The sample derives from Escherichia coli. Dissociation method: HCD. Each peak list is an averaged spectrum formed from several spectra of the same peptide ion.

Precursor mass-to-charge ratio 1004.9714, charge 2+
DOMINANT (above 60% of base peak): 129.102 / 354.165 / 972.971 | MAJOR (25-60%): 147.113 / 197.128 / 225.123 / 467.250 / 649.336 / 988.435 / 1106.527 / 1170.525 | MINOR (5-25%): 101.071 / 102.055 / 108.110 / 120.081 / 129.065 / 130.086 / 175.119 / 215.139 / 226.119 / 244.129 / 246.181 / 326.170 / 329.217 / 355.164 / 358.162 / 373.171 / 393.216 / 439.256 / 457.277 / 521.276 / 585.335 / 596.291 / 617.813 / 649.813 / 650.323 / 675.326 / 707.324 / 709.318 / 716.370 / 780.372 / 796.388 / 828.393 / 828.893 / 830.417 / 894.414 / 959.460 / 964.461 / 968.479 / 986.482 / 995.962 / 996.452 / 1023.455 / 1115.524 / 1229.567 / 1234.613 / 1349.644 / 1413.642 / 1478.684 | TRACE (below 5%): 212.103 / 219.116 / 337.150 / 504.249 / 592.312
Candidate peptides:
* E[-18.0106]IELEDKFENMGAQM[+15.9949]VK [confident]
Molecular formula: C86H137N21O30S2
Calculated mass: 2007.9282 Da
Explained intensity: 92%
Taxon: Escherichia coli
Order taken from the database: E1-I2
Identified fragments:
ion	m/z
precursor-CH4SO++	972.97
b3	354.17
y1-H2O	129.10
y10-CH4SO	1106.53
y1	147.11
a2	197.13
b4	467.25
b2	225.12
y6	649.34
y10	1170.53
y6-CH4SO	585.34
y9-CH4SO	959.46
y8	894.41
y9	1023.46
y8-CH4SO	830.42
a4	439.26
b8	986.48
internal-EDK-H2O	355.16
y3	393.22
y2	246.18
y1-NH3	130.09
imm(E)	102.06
b9	1115.52
y11++	649.81
y3-CH4SO	329.22
y7-CH4SO	716.37
b5	596.29
y12-CH4SO	1349.64
y11-CH4SO++	617.81
b8-H2O	968.48
internal-DK	244.13
y4	521.28
y12	1413.64
y11++ 13C	650.32
imm(F)	120.08
internal-LED	358.16
y11-CH4SO	1234.61
y12++	707.32
y13-CH4SO	1478.68
y7	780.37
y12-CH4SO++	675.33
b10	1229.57
y14++ 13C	828.89
a3	326.17
precursor-NH3++	996.45
precursor-H2O++	995.96
y14-CH4SO++	796.39
imm(Q)	101.07
y14++	828.39
internal-GA	129.07
y4-CH4SO	457.28
b12++	709.32
internal-EDK	373.17
y4-NH3	504.25
y5	592.31